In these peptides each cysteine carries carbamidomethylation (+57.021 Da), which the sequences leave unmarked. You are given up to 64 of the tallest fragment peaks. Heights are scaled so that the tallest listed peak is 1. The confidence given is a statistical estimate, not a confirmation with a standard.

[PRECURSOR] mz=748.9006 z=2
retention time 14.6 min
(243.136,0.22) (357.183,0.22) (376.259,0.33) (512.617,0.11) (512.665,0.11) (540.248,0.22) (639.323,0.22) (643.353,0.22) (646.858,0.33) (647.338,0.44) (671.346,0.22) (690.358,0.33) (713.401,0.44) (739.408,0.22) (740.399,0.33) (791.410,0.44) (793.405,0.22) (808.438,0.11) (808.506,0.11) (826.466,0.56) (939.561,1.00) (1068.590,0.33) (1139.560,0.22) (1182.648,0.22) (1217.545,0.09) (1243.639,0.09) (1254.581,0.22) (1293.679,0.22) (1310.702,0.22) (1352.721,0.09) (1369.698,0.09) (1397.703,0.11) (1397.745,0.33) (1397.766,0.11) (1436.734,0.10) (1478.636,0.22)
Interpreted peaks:
243.136 internal EL
357.183 internal NEL
376.259 y3
540.248 b5-H2O
646.858 y11-H2O^2
647.338 y11-NH3^2
671.346 b6
690.358 y12-H2O^2
713.401 y6
740.399 precursor-NH3^2
826.466 y7
939.561 y8
1068.590 y9
1182.648 y10
1293.679 y11-NH3
1310.702 y11
1397.745 y12
Proposed peptide: VSQNELLSSYTKK (confident)
Elemental formula: C65H109N17O23; Error: -1.1 ppm; Share of listed intensity explained: 66%; Backbone bonds with an ion: 8 of 12; Order taken from the database: S8-Y10, T11-K13

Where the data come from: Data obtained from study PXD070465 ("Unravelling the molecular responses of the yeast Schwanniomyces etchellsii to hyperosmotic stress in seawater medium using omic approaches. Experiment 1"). Sample conditions: organism: Schwanniomyces etchellsii; strain: CECT 11406; material: yeast cells. Protease for the digest: trypsin. The data come from TripleTOF 6600+.